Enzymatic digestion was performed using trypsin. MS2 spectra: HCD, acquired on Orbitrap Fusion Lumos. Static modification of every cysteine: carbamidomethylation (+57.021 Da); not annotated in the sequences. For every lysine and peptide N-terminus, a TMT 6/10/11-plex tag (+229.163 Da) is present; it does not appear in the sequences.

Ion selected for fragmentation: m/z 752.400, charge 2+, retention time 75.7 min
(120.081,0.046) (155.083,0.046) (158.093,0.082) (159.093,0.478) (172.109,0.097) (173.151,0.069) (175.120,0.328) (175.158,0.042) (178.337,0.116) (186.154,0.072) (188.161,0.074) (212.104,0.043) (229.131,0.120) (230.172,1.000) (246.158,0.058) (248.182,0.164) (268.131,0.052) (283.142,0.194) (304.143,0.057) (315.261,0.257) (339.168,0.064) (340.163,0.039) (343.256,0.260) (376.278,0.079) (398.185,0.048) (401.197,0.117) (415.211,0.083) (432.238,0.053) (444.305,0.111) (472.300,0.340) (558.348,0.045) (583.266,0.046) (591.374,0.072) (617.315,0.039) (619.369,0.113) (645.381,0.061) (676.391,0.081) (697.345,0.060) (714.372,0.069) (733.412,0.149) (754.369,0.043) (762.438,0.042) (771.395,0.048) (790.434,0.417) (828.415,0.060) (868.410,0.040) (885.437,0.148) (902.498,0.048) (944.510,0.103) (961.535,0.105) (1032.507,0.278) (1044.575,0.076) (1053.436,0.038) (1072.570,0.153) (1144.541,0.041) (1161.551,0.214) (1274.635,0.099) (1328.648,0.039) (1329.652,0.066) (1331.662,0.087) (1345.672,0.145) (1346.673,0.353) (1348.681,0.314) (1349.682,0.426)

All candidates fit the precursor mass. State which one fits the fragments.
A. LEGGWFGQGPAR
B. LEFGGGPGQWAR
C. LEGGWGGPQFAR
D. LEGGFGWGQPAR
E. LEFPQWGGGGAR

The answer is B.

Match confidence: 99%
Annotated peaks: 120.081 -> immonium F, 155.083 -> internal GP, 158.093 -> y1-NH3, 159.093 -> immonium W, 175.120 -> y1, 212.104 -> internal GGP, 229.131 -> y2-NH3, 230.172 -> intact tag, 246.158 -> y2, 283.142 -> internal PGQ, 315.261 -> a1, 340.163 -> internal GPGQ, 343.256 -> b1, 415.211 -> y3-NH3, 432.238 -> y3, 444.305 -> a2, 472.300 -> b2, 591.374 -> a3, 617.315 -> y5, 619.369 -> b3, 676.391 -> b4, 697.345 -> y6-NH3, 714.372 -> y6, 733.412 -> b5, 754.369 -> y7-NH3, 762.438 -> a6, 771.395 -> y7, 790.434 -> b6, 828.415 -> y8, 868.410 -> y9-NH3, 885.437 -> y9, 944.510 -> b8, 1032.507 -> y10, 1044.575 -> a9, 1072.570 -> b9, 1161.551 -> y11